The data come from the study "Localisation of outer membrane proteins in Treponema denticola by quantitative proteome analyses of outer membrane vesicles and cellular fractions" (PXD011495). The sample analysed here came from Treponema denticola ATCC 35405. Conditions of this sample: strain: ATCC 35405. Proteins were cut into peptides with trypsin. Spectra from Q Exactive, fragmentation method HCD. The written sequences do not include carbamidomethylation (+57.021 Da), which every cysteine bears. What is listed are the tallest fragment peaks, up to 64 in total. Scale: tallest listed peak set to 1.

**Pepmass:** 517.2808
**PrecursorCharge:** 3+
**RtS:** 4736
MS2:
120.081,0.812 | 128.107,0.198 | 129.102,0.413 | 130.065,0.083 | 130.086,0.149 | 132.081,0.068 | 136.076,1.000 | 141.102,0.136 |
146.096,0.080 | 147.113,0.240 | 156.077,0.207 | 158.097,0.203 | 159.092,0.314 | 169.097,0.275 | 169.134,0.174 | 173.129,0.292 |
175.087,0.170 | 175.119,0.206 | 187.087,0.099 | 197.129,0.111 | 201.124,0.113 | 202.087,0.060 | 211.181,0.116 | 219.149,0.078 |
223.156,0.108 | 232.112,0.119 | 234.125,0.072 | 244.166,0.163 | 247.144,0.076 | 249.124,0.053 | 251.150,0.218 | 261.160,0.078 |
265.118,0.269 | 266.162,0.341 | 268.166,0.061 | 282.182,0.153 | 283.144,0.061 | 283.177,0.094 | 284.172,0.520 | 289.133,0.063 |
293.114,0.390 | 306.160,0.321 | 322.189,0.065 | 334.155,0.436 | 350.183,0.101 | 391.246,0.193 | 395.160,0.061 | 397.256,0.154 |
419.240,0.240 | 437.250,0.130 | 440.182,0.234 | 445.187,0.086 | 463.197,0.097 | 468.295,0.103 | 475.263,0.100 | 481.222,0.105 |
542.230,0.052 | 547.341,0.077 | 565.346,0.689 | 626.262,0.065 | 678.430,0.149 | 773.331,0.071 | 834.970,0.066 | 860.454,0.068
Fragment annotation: 147.113 [y1 +K], 284.172 [y2 +H], 397.256 [y3 +L], 468.295 [y4 +A], 565.346 [y5 +P], 283.177 [y5^2+], 678.430 [y6 +L], 293.114 [b2 +YE], 440.182 [b3 +F], 626.262 [b4 +W], 773.331 [b5 +F], 129.102 [y1-H2O], 130.086 [y1-NH3], 266.162 [y2-H2O], 265.118 [a2], 141.102 [internal PA-CO], 169.097 [internal PA], 219.149 [internal FV-CO], 223.156 [internal LH-CO], 247.144 [internal FV], 251.150 [internal LH], 282.182 [internal LPA], 306.160 [internal FW-CO], 322.189 [internal ALH], 334.155 [internal FW], 419.240 [internal PALH], 445.187 [internal EFW-H2O], 463.197 [internal EFW], 481.222 [internal FWF], 120.081 [immonium F], 136.076 [immonium Y], 159.092 [immonium W]
Candidates:
* YEFWFVLPALHK (99%)
PTMs: none; Molecular formula: C80H108N16O16; Mass error: +4.9 ppm; Explained intensity: 69%; Backbone bonds with an ion: 10 of 11; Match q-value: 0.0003; Protein match: AMP-binding protein (TDE_0040, Q73RP5); Protein positions: 96-107; Order taken from the database: Y1-E2